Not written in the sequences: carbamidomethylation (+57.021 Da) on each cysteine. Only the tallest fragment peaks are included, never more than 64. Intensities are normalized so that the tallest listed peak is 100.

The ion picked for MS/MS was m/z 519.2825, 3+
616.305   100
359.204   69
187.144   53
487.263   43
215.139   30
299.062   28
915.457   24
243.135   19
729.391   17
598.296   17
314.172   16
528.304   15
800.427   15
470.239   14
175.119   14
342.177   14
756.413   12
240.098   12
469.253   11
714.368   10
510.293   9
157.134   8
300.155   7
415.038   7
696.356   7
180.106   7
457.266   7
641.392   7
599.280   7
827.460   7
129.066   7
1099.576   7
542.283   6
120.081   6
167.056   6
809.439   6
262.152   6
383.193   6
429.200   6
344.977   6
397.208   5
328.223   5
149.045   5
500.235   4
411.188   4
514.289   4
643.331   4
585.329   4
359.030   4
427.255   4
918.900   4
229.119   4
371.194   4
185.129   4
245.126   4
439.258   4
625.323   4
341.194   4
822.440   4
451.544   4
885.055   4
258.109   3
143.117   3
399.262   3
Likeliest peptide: TLLEAIDAIEQPSR 99%
Mods: none | Elemental formula: C67H114N18O24 | Theoretical neutral mass: 1554.8253 Da | Explained intensity: 81% | Bond coverage: 12 of 13 | From protein: Elongation factor 1-alpha (TEF1, P02994) | Protein positions: 225-238 | Species: Saccharomyces cerevisiae | Observed mass: 1554.826 Da | Order taken from the database: T1-L2
What each peak is:
mz,ion
157.134,internal AI-CO
175.119,y1
180.106,y3^2
185.129,internal AI
187.144,a2
215.139,b2
229.119,internal ID
240.098,internal EQ-H2O
243.135,internal LE
245.126,y2-NH3
258.109,internal EQ
262.152,y2
300.155,internal AID
314.172,internal LEA
328.223,b3
341.194,y3-H2O
342.177,y3-NH3
359.204,y3
371.194,internal IEQ
427.255,internal LLEA
429.200,internal EAID
439.258,b4-H2O
457.266,b4
469.253,y4-H2O
470.239,y4-NH3
487.263,y4
510.293,b5-H2O
528.304,b5
598.296,y5-H2O
599.280,y5-NH3
616.305,y5
641.392,b6
729.391,y6
756.413,b7
800.427,y7
809.439,b8-H2O
827.460,b8
915.457,y8
1099.576,y10

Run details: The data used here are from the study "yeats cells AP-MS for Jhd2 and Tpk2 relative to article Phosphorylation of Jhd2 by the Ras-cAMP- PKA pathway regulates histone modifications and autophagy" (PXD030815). Sample species: Saccharomyces cerevisiae. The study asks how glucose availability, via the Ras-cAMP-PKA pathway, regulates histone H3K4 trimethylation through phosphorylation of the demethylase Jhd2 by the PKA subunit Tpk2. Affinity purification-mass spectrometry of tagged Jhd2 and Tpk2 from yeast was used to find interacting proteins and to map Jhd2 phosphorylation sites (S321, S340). Yeast grown in YPD to OD600 1.0; bead-beater lysis; anti-FLAG or IgG bead pull-down of tagged bait; on-bead reduction, alkylation, trypsin digestion; C18 desalting; nanoLC (PepMap C18, 70 min gradient) on Q Exactive HF, DDA; Proteome Discoverer search with phosphosites. Sample conditions: material: affinity-purified protein complexes from cell lysate; medium: YPD rich medium; time: grown to OD600 1.0; extract: anti-FLAG or IgG bead affinity purification, on-bead trypsin digest. Digestion of the proteins employed trypsin. Data were collected with HCD fragmentation on Q Exactive HF.